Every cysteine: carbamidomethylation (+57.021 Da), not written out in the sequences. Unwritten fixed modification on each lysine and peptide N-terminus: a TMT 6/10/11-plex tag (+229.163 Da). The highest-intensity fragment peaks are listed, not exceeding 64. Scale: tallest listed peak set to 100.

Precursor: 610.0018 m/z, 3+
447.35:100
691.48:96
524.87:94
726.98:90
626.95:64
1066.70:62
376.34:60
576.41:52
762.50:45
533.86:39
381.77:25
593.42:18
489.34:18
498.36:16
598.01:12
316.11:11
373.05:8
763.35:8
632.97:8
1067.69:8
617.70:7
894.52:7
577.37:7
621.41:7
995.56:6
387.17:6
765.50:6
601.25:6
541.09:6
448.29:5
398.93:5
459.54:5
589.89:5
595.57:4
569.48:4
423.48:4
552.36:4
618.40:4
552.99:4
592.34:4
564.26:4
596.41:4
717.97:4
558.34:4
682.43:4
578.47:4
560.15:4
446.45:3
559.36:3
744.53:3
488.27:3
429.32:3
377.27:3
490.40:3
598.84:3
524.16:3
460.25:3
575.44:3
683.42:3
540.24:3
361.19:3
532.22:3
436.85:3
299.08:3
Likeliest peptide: STSLFETAWEAK 99%
Modified residues: only the fixed ones | Calculated monoisotopic mass: 1826.9820 Da | Explained intensity: 81% | Cleavages seen: 8 of 11 | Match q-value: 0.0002 | Organism: Homo sapiens | Precursor neutral mass: 1826.984 Da
Fragment matches: y1 at 376.34, y1+i at 377.27, y4²⁺ at 381.77, y2-H2O at 429.32, y2 at 447.35, y2+i at 448.29, b7-H2O²⁺ at 489.34, b7²⁺ at 498.36, b8-H2O²⁺ at 524.87, b8²⁺ at 533.86, y3 at 576.41, y3+i at 577.37, b4 at 618.40, b9²⁺ at 626.95, b10²⁺ at 691.48, b11²⁺ at 726.98, y4 at 762.50, y4+i at 763.35, b5 at 765.50, b6 at 894.52, b7 at 995.56, b8 at 1066.70, b8+i at 1067.69

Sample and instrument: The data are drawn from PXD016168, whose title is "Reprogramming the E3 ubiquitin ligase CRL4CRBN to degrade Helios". Derived from Homo sapiens. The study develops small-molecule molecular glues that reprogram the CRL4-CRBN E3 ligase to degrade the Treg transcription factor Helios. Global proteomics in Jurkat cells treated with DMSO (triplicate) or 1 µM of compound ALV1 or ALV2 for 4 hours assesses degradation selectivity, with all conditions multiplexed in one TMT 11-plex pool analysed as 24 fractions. Sample conditions: run type: fraction series; strain: Jurkat; material: cells; health: T-cell acute lymphoblastic leukemia cell line; time: 4 hours; tmt channels: vehicle (DMSO) x3, ALV1 1 µM, ALV2 1 µM; fraction: 17. Proteins were subjected to digestion with trypsin. Fragmentation by CID; spectra measured on Orbitrap Fusion Lumos. The fragment scans are low resolution (about ±0.5 m/z).